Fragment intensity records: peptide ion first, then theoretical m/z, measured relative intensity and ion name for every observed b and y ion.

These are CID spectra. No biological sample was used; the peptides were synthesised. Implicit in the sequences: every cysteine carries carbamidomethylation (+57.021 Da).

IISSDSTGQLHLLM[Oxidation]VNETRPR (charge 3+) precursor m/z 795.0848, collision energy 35
227.175	1	b2
265.164	1	y4 2+
272.172	1	y2
314.207	1	b3
401.239	1	b4
428.273	1	y3
436.241	1	y7 2+
509.759	1	y8 2+
516.266	1	b5
529.320	1	y4
566.301	1	y9 2+
570.288	1	b11 2+
603.298	2	b6
622.843	1	y10 2+
658.363	2	y5
683.372	1	b13 2+
691.372	2	y11 2+
704.346	2	b7
747.914	2	y12 2+
772.406	4	y6
806.424	1	b15 2+
840.454	7	y14 2+
863.446	1	b16 2+
871.474	1	y7
889.426	1	b9
890.978	3	y15 2+
927.967	2	b17 2+
934.494	14	y16 2+
978.491	1	b18 2+
992.007	8	y17 2+
1002.510	2	b10
1018.510	1	y8
1035.523	14	y18 2+
1056.541	2	b19 2+
1079.039	100	y19 2+
1105.068	1	b20 2+
1131.594	1	y9
1135.582	4	y20 2+
1139.569	1	b11
1244.678	2	y10
1252.653	1	b12
1365.737	1	b13
1381.737	1	y11
1854.927	1	b17

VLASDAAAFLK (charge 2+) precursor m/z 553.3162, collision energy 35
213.160	24	b2
260.197	3	y2
275.173	1	y5 2+
284.197	6	b3
368.205	1	y7 2+
371.229	3	b4
407.265	7	y3
411.721	1	y8 2+
447.240	4	y9 2+
478.302	5	y4
486.256	4	b5
503.782	4	y10 2+
549.340	1	y5
557.293	1	b6
620.377	7	y6
628.330	3	b7
699.367	4	b8
735.404	10	y7
822.436	25	y8
846.436	4	b9
893.473	100	y9
959.520	5	b10
1006.557	4	y10

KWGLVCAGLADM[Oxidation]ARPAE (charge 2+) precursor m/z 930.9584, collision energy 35
315.182	6	b2
316.150	11	y3
372.203	2	b3
472.251	12	y4
485.287	9	b4
493.268	1	b9 2+
495.240	1	y9 2+
543.289	10	y5
559.269	1	y11 2+
584.355	30	b5
586.300	3	b11 2+
639.284	3	y12 2+
688.818	4	y13 2+
690.324	74	y6
695.336	3	b13 2+
744.386	15	b6
745.361	4	y14 2+
773.387	55	b14 2+
773.871	55	y15 2+
805.351	32	y7
815.423	34	b7
821.913	19	b15 2+
857.432	58	b16 2+
866.911	68	y16 2+
872.445	10	b8
876.388	47	y8
985.529	26	b9
989.472	14	y9
1046.494	67	y10
1056.566	21	b10
1117.531	42	y11
1171.593	80	b11
1277.561	100	y12
1318.628	6	b12
1376.630	44	y13
1389.665	6	b13
1489.714	5	y14
1545.766	6	b14
1546.735	43	y15
1642.819	1	b15
1732.815	5	y16